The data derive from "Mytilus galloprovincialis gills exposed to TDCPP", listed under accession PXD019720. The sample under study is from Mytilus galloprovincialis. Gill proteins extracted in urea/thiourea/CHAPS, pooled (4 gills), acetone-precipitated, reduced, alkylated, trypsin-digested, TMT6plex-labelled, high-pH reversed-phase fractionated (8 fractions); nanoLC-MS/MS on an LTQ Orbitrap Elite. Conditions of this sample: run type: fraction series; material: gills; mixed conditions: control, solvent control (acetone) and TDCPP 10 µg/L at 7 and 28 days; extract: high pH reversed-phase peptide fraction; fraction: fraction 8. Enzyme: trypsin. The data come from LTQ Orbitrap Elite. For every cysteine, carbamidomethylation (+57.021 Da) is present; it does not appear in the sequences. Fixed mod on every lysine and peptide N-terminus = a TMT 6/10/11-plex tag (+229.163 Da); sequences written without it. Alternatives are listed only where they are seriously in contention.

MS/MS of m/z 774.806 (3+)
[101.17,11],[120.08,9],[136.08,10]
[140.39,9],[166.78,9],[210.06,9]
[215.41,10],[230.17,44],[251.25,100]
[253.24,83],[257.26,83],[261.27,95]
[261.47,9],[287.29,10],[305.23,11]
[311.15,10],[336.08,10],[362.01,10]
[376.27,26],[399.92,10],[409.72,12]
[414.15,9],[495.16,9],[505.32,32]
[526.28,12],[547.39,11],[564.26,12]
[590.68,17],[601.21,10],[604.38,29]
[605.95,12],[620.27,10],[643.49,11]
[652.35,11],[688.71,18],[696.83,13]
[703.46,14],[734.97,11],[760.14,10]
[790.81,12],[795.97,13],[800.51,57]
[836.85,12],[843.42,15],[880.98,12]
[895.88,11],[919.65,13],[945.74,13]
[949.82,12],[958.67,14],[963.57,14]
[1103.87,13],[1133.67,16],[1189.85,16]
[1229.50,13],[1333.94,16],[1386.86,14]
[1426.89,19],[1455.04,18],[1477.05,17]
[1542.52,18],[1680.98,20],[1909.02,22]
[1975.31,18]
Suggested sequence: FGDKLNLLYPVVEK
Confidence: 99%
Chemical formula: C102[13C]12H183N20[15N]3O27 | Share of listed intensity explained: 20% | Bond coverage: 7 of 13 | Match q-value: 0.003 | Residues whose order the peaks leave open: F1-N6
Ion assignments:
120.08  imm F
136.08  imm Y
230.17  intact tag
376.27  y1
505.32  y2
604.38  y3
703.46  y4
800.51  y5
963.57  y6
1133.67  b6